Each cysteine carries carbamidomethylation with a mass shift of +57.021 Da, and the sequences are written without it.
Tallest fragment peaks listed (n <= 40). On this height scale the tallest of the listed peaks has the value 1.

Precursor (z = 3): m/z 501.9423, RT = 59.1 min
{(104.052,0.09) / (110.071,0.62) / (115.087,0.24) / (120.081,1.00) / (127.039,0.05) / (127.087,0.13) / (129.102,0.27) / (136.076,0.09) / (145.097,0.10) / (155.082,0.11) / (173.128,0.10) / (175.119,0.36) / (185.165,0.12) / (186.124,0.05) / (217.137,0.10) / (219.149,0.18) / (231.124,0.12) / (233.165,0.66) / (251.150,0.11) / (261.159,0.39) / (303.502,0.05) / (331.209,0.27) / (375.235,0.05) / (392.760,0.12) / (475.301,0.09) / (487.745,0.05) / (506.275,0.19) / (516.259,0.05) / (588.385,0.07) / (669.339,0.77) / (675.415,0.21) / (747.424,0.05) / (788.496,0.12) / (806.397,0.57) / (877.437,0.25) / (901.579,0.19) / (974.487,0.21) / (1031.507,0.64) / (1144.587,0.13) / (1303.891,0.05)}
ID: IFVLGPAHYMSLR
Match confidence: 0.99
Chemical formula: C71H110N18O16S
Organism: Schistosoma mansoni
Precursor neutral mass: 1502.805 Da
Residues the ladder does not order: I1-F2, S11-L12
Peaks accounted for:
104.052: Imm-M
110.071: Imm-H
120.081: Imm-F
127.087: internal GP-28
136.076: Imm-Y
155.082: internal GP
175.119: y1
233.165: a2
261.159: b2
375.235: y3
487.745: y8^2
506.275: y4
516.259: y9^2
669.339: y5
806.397: y6
877.437: y7
974.487: y8
1031.507: y9
1144.587: y10

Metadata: The specimen is from Schistosoma mansoni. Enzymatic digestion was performed using trypsin.